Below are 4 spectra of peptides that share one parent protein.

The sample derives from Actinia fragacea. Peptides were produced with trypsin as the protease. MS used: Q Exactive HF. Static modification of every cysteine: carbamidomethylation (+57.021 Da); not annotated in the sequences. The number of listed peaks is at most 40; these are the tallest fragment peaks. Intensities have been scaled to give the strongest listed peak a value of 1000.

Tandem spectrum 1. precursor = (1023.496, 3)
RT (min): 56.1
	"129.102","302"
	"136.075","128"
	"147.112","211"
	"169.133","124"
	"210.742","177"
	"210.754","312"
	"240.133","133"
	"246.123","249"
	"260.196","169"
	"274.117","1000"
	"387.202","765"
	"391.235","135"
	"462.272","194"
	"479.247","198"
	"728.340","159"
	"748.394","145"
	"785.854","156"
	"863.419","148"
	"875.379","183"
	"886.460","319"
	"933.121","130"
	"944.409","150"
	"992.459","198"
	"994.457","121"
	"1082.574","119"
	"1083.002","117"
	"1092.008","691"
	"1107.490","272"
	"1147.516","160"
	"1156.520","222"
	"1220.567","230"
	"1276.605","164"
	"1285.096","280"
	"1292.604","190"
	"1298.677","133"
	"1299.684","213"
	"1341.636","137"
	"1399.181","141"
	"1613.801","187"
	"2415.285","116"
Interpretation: SWLLEKEPVVTSEDYGKDEDSAQAMLK (almost certain, 99%)
Peak labels:
y1-H2O 129.102
immonium Y 136.075
y1 147.112
a2 246.123
y2 260.196
b2 274.117
b3 387.202
y3 391.235
y4 462.272
y13 2+ 728.340
y7 748.394
y14 2+ 785.854
y8 863.419
b7 886.460
y17 2+ 944.409
y9 992.459
b9 1082.574
y20-H2O 2+ 1083.002
y20 2+ 1092.008
y10 1107.490
y21-H2O 2+ 1147.516
y21 2+ 1156.520
y22 2+ 1220.567
y23 2+ 1285.096
y12 1292.604
y24 2+ 1341.636
b14 1613.801

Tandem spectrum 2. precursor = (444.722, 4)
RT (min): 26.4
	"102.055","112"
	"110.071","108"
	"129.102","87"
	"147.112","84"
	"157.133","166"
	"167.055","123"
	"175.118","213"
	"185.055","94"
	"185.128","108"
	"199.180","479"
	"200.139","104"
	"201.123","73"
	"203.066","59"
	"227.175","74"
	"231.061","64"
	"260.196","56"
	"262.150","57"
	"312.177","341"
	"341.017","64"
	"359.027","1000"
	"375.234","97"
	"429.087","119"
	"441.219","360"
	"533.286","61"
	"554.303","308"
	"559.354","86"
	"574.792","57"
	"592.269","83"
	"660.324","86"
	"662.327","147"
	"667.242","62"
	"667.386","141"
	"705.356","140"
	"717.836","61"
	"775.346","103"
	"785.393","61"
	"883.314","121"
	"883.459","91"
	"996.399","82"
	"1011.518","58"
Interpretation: LIDDGNHQSELIEHR (almost certain, 99%)
Peak labels:
immonium E 102.055
immonium H 110.071
y1 175.118
a2 199.180
int DD-CO 203.066
b2 227.175
int DD 231.061
y2 312.177
y3 441.219
y4 554.303
y9 2+ 574.792
y11 2+ 660.324
y5 667.386
y12 2+ 717.836
y13 2+ 775.346
y7 883.459
y8 1011.518

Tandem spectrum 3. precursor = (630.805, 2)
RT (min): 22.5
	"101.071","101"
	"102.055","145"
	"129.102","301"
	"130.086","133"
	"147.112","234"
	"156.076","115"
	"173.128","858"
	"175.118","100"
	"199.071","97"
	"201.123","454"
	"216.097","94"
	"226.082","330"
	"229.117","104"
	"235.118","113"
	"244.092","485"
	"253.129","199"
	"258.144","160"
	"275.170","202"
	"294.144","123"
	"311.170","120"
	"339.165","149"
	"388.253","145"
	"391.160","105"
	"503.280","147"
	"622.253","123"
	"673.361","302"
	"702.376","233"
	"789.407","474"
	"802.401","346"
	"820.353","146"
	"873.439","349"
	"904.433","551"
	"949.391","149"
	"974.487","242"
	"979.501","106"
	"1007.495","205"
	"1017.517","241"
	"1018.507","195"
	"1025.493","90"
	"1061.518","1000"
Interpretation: ENLDSAQDIQK (almost certain, 99%)
Peak labels:
immonium Q 101.071
a1 102.055
y1-H2O 129.102
y1-NH3 130.086
y1 147.112
a2 216.097
b2-H2O 226.082
b2 244.092
y2-NH3 258.144
y2 275.170
b3-H2O 339.165
y3 388.253
y4 503.280
y6 702.376
y7 789.407
y8 904.433
y9 1017.517
Apparently also in the isolation window: TVSTAEGQELAR (2+, m/z 631.32): y1 175.118, b2 201.123, y6 673.361, y7 802.401, y8 873.439, y9 974.487, y10 1061.518

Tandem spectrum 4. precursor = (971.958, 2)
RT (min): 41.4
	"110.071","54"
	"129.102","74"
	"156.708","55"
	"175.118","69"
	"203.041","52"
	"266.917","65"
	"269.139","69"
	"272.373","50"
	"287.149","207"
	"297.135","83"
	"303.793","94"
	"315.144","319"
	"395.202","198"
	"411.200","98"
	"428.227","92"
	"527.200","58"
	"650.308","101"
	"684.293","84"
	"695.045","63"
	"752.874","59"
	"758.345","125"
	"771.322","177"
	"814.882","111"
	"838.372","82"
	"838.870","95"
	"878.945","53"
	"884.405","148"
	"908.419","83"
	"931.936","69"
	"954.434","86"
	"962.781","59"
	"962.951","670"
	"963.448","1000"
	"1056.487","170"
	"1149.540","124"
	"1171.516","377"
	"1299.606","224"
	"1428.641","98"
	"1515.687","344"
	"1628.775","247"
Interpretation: QWISEKDTALSSSDYGR (almost certain, 99%)
Peak labels:
y1 175.118
a2 287.149
b2-H2O 297.135
b2 315.144
y3 395.202
b3-NH3 411.200
b3 428.227
y12 2+ 650.308
y6 684.293
y14 2+ 758.345
y7 771.322
y15 2+ 814.882
y8 884.405
p-H2O 2+ 962.951
p-NH3 2+ 963.448
y10 1056.487
y11 1171.516
y12 1299.606
y13 1428.641
y14 1515.687
y15 1628.775

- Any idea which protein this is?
  Spectrin alpha chain, non-erythrocytic 1-like (LOC116308157, A0A6P8J9G7, Actinia tenebrosa).